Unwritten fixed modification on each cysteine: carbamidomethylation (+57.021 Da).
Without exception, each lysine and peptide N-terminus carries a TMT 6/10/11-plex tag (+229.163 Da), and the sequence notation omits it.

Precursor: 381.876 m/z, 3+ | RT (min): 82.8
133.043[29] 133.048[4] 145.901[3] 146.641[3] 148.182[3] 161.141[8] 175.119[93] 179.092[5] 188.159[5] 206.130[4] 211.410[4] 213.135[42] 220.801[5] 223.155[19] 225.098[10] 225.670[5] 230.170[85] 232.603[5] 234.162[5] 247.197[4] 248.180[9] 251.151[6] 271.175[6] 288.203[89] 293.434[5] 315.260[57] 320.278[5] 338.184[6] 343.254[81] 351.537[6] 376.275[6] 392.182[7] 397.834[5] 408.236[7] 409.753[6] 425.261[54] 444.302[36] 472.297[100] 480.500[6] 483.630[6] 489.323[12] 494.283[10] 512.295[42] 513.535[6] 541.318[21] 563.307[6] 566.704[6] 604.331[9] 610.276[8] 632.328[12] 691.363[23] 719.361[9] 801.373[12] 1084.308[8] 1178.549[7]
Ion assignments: y1 = 175.119, y2 = 288.203, y3 = 425.261, y3++ = 213.135, y4 = 512.295, y6 = 801.373, b1 = 343.254, b2 = 472.297, b3 = 632.328, b4 = 719.361, y2-NH3 = 271.175, y3-NH3 = 408.236, y4-H2O = 494.283, y6-H2O++ = 392.182, a1 = 315.260, a2 = 444.302, a3 = 604.331, a4 = 691.363, int(HI-CO) = 223.155, int(SH) = 225.098, int(HI) = 251.151, int(SHI) = 338.184, imm. C(cam) = 133.043, whole tag = 230.170
What it could be: {"IECSHIR": 0.99}
Molecular formula: C45[13C]4H83N14[15N]O14S
Monoisotopic mass: 1142.6069 Da
Intensity explained: 82%
Protein's organism: Homo sapiens

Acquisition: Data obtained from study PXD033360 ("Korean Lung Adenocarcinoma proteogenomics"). Organism: Homo sapiens. Experimental condition: material: lung tissue; clinical group: never-smoker lung adenocarcinoma without EGFR or ALK alteration; extract: tryptic peptides, high-pH reversed-phase fraction, global proteome; fraction: 8. Peptides were generated by digestion with trypsin. Spectra were recorded on Q Exactive using HCD fragmentation.